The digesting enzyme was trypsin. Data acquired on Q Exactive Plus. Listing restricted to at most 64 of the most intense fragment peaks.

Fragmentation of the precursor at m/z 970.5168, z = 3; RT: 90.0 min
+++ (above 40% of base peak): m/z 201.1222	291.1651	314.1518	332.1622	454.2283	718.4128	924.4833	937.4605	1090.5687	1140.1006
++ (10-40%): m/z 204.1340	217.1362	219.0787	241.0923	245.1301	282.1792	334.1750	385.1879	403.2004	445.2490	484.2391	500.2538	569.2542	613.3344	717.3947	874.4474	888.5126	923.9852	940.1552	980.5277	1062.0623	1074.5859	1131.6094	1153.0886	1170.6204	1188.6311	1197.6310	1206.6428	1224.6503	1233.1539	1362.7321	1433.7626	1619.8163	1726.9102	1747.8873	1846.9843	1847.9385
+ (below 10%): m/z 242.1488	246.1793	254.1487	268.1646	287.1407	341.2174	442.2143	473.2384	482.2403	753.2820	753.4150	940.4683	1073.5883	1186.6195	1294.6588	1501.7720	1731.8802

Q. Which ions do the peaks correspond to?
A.
201.1222,b2
204.1340,y2
268.1646,int(LPG)
291.1651,y3
332.1622,int(M(ox)LA)
334.1750,int(GYL)
341.2174,int(LVQ)
454.2283,y4
484.2391,int(PGTID)
569.2542,y5
613.3344,b6-H2O
717.3947,y14²⁺
874.4474,y16²⁺
923.9852,y17²⁺
924.4833,y17²⁺ iso1
937.4605,y9
980.5277,y18²⁺
1062.0623,y19²⁺
1090.5687,y20²⁺
1140.1006,y21²⁺
1188.6311,y11-H2O
1206.6428,y11
1362.7321,y13
1433.7626,y14
1619.8163,y15
1747.8873,y16

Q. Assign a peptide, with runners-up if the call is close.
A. ISM(ox)LAVVGYLVQE(cam)AGVRLPGTIDYSGK
Conf.: 90%

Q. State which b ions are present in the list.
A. b2.